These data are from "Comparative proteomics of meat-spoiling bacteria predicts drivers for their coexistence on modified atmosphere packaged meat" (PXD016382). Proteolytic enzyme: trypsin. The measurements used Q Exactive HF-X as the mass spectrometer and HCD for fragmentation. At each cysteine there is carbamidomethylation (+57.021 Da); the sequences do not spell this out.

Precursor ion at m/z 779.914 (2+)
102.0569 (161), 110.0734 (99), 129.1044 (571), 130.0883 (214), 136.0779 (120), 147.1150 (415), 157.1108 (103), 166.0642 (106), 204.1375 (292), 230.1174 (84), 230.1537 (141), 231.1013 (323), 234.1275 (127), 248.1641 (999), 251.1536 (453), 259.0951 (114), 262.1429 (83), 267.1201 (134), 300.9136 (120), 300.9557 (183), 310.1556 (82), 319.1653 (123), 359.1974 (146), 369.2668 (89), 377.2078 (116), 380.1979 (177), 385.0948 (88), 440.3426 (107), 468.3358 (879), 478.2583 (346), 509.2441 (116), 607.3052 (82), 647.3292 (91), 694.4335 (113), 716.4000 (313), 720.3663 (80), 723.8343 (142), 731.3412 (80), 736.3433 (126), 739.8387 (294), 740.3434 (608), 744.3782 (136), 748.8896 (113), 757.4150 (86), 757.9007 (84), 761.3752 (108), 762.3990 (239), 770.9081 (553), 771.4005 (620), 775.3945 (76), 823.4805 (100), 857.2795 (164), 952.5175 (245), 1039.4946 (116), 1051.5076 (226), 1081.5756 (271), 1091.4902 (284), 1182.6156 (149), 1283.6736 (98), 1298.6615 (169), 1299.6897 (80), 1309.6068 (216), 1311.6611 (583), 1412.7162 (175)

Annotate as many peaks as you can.
m/z 248.1641: y2
m/z 468.3358: b4
m/z 771.4005: precursor-NH3++
m/z 1311.6611: b11
m/z 129.1044: y1-H2O
m/z 770.9081: precursor-H2O++
m/z 147.1150: y1
m/z 478.2583: y4
m/z 231.1013: ET internal
m/z 1091.4902: y9
m/z 1081.5756: b9
m/z 952.5175: b8
m/z 130.0883: y1-NH3
m/z 1412.7162: b12
m/z 102.0569: imm(E)
m/z 1182.6156: b10
m/z 359.1974: y3-H2O
m/z 230.1537: y2-H2O
m/z 736.3433: y6
m/z 377.2078: y3
m/z 259.0951: EE internal
m/z 694.4335: b6
m/z 440.3426: a4
m/z 823.4805: b7
m/z 1283.6736: a11
m/z 647.3292: b11-H2O++
m/z 369.2668: b3
m/z 607.3052: y5

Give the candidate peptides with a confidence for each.
RVLVPEEEETETK
Estimated probability: 99%
Alternative assignments: none

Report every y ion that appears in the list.
y1, y2, y3, y4, y5, y6 and y9.

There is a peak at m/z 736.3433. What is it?
Ion: y6. m/z: 736.3433. Corresponds to the last 6 residues (EETETK), charge 1+.